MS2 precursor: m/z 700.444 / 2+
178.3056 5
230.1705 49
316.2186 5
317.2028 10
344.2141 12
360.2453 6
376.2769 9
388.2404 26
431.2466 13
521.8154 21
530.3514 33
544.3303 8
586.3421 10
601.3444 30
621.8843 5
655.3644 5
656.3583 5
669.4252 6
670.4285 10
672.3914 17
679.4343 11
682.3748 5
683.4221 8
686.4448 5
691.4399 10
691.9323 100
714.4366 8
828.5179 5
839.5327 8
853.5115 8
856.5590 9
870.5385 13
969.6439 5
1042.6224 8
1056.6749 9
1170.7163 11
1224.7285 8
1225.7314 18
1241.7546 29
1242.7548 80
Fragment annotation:
ion	m/z
y1 +K[TMT6plex]	376.2769
y3 +PG	530.3514
y6 +GIR	856.5590
y7 +I	969.6439
y8 +S	1056.6749
b1 +[TMT6plex]-N	344.2141
b2 +S	431.2466
b3 +I	544.3303
b5 +GI	714.4366
b6 +R	870.5385
y4-17	669.4252
y6-17	839.5327
b6-17	853.5115
a1	316.2186
a5	686.4448
prec-18^2	691.4399
prec-17^2	691.9323
cleaved tag	230.1705
Call: [TMT6plex]-NSIGIRPGK[TMT6plex] [0.99]
Matched intensity: 48%
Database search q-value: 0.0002
Order not fixed by the main ion series: G4-I5, P7-G8

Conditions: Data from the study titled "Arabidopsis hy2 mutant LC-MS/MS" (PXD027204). Organism(s): Arabidopsis thaliana. Experimental condition: strain: Col-4; material: seedlings; genotype: wild type; medium: half-strength Murashige and Skoog, 1% sucrose, agar; fraction: 5. The digesting enzyme was trypsin. Fragment spectra were generated by HCD and measured on Orbitrap Fusion Lumos.